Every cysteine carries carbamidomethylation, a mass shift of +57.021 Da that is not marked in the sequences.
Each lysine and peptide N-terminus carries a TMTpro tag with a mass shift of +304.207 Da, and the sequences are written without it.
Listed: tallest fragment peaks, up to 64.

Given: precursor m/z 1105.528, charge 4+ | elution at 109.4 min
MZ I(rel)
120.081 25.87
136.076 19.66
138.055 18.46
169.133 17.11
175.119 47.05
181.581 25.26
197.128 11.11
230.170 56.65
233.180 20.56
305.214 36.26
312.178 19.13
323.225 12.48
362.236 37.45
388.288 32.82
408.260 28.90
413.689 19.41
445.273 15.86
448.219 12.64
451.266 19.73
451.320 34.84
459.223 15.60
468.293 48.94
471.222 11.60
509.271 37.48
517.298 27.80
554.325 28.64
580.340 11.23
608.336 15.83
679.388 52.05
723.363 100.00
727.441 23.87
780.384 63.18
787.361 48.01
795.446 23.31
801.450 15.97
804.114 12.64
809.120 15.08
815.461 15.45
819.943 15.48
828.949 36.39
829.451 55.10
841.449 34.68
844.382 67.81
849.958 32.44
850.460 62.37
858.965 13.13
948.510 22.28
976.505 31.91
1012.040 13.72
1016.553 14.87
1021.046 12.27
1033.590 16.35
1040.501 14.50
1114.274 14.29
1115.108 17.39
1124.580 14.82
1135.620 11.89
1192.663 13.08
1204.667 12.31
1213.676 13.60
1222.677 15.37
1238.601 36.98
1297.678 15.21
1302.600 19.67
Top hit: GM[Oxidation]YDGPVFDLTTT[Phospho]PKGGT[Phospho]PAGSARGS[Phospho]PTRPNPPVR
Conf.: 30%
Competing matches: GM[Oxidation]YDGPVFDLT[Phospho]TTPKGGT[Phospho]PAGSARGS[Phospho]PTRPNPPVR, 10%; GM[Oxidation]YDGPVFDLTT[Phospho]TPKGGT[Phospho]PAGSARGS[Phospho]PTRPNPPVR, 10%; GM[Oxidation]YDGPVFDLTT[Phospho]T[Phospho]PKGGTPAGSARGS[Phospho]PTRPNPPVR, 10%
The peaks do not settle the modification site.
Identified fragments (top candidate): imm. F (120.08); imm. Y (136.08); y1 (175.12); intact tag (305.21); b1 (362.24); b2-CH4SO (445.27); y4-NH3 (451.27); internal PVFD (459.22); y4 (468.29); b2 (509.27); y9++ (517.30); b3-CH4SO (608.34); y6 (679.39); b4-CH4SO (723.36); b5-CH4SO (780.38); b4 (787.36); b5 (844.38); y17-H3PO4++ (849.96); y17-H3PO4++ M+1 (850.46); b7-CH4SO (976.51); y9-NH3 (1016.55); y9 (1033.59); b7 (1040.50); b9-CH4SO (1238.60); b9 (1302.60)

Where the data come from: Organism(s): Homo sapiens. Recorded for this sample: material: cortical organoids. enzyme=trypsin. For these measurements the instrument was Orbitrap Fusion Lumos and fragmentation was done by HCD.